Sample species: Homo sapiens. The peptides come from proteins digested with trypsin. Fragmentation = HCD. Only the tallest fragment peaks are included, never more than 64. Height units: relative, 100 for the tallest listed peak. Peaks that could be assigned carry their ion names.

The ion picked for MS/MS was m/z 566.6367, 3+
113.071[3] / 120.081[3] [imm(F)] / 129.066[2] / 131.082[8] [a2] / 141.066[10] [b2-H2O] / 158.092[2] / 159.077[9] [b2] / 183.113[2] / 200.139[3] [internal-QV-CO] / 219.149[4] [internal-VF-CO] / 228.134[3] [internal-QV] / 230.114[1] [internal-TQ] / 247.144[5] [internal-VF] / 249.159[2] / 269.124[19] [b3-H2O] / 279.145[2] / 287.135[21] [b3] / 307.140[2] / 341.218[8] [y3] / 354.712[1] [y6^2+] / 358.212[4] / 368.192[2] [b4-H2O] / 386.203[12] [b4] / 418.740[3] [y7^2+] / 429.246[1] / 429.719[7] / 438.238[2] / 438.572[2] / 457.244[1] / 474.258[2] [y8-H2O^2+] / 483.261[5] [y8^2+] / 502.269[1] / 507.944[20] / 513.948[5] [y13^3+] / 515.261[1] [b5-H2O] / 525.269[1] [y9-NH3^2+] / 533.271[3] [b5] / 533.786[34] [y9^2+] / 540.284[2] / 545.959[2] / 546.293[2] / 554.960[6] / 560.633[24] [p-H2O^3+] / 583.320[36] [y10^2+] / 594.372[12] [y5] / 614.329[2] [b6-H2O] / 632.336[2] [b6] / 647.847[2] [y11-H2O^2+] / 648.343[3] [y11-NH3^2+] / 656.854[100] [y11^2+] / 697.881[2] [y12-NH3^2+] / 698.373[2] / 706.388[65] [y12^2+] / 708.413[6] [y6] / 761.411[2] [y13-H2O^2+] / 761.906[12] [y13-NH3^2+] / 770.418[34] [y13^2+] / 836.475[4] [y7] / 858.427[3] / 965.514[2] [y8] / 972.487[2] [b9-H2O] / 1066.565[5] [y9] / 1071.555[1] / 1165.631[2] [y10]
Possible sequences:
#1 GTQVFVTEQNPRPPK [very high, 99%]
Modifications: none
Molecular formula: C75H120N22O23
Backbone bonds with an ion: 10 of 14
Protein's organism: Homo sapiens
Neutral mass: 1696.888 Da
Order not shown by the fragments: G1-T2, P11-R12, P13-K15